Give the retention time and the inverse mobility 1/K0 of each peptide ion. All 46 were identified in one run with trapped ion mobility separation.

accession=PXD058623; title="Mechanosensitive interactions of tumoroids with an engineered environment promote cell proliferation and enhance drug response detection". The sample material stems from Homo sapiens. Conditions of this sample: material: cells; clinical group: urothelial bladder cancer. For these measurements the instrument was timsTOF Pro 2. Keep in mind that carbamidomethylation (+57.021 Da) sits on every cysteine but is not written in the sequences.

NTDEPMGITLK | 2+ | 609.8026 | 24.3 min | 0.894
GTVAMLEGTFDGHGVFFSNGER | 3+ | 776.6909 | 36.0 min | 1.014
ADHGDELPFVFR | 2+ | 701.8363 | 33.0 min | 0.952
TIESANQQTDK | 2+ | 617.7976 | 6.0 min | 0.852
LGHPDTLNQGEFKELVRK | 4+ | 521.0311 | 20.7 min | 0.783
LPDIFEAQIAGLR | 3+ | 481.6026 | 39.5 min | 0.803
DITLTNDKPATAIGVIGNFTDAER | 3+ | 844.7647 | 36.3 min | 1.064
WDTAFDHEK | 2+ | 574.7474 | 15.8 min | 0.860
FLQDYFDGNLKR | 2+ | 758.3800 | 29.3 min | 1.022
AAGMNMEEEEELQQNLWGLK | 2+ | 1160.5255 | 37.9 min | 1.207
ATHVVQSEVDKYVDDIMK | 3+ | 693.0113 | 31.7 min | 0.862
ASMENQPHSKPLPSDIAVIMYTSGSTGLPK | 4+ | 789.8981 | 33.9 min | 1.046
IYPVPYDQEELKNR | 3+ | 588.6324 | 21.8 min | 0.855
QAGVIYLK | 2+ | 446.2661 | 20.5 min | 0.800
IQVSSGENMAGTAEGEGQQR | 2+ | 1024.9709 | 15.1 min | 1.090
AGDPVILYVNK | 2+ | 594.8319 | 27.3 min | 0.857
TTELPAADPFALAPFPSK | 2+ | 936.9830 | 39.9 min | 1.121
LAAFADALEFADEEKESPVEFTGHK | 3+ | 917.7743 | 35.9 min | 1.091
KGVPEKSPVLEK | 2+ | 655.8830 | 8.5 min | 0.924
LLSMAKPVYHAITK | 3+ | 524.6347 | 20.6 min | 0.817
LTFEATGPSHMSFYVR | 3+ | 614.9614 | 31.3 min | 0.814
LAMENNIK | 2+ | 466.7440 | 13.6 min | 0.784
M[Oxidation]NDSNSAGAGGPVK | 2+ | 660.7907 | 6.3 min | 0.878
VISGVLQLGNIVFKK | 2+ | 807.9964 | 37.5 min | 1.123
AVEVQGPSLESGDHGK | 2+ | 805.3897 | 13.5 min | 0.997
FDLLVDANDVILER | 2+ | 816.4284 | 41.1 min | 1.051
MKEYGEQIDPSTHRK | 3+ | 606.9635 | 8.8 min | 0.839
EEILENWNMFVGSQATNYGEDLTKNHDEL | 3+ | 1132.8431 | 40.4 min | 1.069
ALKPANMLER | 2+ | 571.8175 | 15.9 min | 0.886
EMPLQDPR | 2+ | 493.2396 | 15.3 min | 0.813
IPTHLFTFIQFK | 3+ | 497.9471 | 37.9 min | 0.772
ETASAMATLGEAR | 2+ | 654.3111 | 19.6 min | 0.908
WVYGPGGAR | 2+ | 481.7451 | 18.1 min | 0.785
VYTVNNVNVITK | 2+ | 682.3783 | 22.9 min | 0.945
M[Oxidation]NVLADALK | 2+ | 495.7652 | 25.0 min | 0.810
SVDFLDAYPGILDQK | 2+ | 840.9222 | 39.3 min | 1.064
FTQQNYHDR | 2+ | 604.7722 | 6.5 min | 0.892
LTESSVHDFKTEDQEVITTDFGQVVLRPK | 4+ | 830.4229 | 31.9 min | 1.044
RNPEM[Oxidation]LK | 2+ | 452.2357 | 5.6 min | 0.776
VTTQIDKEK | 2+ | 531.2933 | 6.3 min | 0.849
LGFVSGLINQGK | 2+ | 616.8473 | 32.6 min | 0.909
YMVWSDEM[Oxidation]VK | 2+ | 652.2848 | 25.5 min | 0.909
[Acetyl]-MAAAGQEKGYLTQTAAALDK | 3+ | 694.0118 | 19.5 min | 0.927
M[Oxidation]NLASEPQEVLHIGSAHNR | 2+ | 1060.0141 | 22.9 min | 1.159
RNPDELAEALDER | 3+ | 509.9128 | 22.6 min | 0.797
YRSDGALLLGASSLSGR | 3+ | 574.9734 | 28.8 min | 0.900